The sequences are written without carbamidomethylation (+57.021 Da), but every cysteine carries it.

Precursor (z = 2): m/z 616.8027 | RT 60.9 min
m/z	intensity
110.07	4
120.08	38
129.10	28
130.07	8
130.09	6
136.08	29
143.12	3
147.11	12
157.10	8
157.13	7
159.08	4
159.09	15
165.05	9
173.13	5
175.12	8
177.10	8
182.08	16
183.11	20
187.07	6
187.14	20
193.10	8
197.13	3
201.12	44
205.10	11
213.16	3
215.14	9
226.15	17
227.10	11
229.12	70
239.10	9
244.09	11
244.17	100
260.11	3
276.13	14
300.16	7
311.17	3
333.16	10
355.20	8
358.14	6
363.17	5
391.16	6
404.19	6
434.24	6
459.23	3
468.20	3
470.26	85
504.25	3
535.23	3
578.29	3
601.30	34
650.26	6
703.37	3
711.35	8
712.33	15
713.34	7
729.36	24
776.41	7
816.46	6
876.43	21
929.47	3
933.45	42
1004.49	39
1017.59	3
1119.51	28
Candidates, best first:
* LDAGFQMPEPK (prob. 0.99)
Modifications: none
Chemical formula: C55H85N13O17S
Share of listed intensity explained: 71%
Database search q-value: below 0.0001
Species: Solanum lycopersicum
Precursor neutral mass: 1231.591 Da
Ions assigned:
120.08	imm F
129.10	y1-H2O
130.09	y1-NH3
147.11	y1
159.08	DA-CO internal
187.07	DA internal
201.12	a2
226.15	y2-H2O
227.10	PE internal
229.12	b2
244.09	DAG internal
244.17	y2
260.11	QM internal
276.13	FQ internal
300.16	b3
333.16	GFQ internal
355.20	y3-H2O
358.14	MPE internal
391.16	DAGF internal
404.19	AGFQ internal
470.26	y4
504.25	b5
601.30	y5
711.35	y6-H2O
729.36	y6
876.43	y7
933.45	y8
1004.49	y9
1119.51	y10

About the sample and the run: Species sampled: Solanum lycopersicum. Digestion of the proteins employed trypsin. Run on Q Exactive.